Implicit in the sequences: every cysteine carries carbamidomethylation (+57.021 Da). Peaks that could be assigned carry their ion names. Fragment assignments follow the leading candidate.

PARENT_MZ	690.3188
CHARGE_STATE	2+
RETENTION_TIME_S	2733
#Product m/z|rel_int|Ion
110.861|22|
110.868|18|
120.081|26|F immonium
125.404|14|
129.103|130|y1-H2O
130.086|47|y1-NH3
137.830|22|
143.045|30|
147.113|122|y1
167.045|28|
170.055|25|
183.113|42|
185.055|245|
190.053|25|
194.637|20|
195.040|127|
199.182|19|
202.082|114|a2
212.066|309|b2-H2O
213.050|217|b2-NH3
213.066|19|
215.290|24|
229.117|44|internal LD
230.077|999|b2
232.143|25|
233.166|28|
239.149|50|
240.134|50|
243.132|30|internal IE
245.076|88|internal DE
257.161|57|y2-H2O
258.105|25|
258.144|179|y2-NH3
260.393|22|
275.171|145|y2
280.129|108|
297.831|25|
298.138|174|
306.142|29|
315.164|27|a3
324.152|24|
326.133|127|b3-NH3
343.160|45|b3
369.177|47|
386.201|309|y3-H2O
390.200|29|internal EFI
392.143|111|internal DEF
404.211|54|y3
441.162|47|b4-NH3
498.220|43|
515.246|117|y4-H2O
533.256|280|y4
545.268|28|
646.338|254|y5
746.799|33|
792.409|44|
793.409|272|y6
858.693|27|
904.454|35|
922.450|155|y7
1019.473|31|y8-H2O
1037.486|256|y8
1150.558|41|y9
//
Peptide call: DNLDEFIEEQK
Probability correct: 99%
PTMs: none
Calculated monoisotopic mass: 1378.6252 Da
Precursor mass error: -1.6 ppm

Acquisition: The sample derives from Homo sapiens. Fragmentation used: HCD.